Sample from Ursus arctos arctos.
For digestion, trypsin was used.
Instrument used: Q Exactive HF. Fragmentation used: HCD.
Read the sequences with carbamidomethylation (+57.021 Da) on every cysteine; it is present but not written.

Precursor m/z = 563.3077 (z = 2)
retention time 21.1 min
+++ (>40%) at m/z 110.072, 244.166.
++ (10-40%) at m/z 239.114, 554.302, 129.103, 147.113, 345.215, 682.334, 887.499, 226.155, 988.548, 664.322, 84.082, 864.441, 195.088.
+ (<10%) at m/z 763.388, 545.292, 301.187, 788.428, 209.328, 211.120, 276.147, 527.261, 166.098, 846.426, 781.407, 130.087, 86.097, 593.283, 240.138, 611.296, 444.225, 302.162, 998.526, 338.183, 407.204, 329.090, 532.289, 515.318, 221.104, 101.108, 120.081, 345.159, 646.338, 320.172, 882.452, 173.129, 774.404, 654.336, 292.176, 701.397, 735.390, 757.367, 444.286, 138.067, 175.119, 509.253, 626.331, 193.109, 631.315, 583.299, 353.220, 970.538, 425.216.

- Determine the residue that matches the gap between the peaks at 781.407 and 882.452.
  Difference 101.045, in line with threonine (T) (residue mass 101.048).

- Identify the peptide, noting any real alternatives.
  HTVSWAVTPK
Reliability: high

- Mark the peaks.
  immonium K-NH3 84.082
immonium K 101.108
immonium H 110.072
y1-H2O 129.103
y1-NH3 130.087
y1 147.113
a2 211.120
b2-H2O 221.104
y2-H2O 226.155
b2 239.114
y2 244.166
b3-H2O 320.172
b3 338.183
internal SWA 345.159
y3 345.215
b4-H2O 407.204
b4 425.216
internal VSWA 444.225
y4 444.286
y5 515.318
parent-H2O²⁺ 554.302
a5 583.299
b5-H2O 593.283
b5 611.296
a6 654.336
b6-H2O 664.322
b6 682.334
y6 701.397
b7-H2O 763.388
b7 781.407
y7 788.428
b8-H2O 864.441
b8 882.452
y8 887.499
y9-H2O 970.538
y9 988.548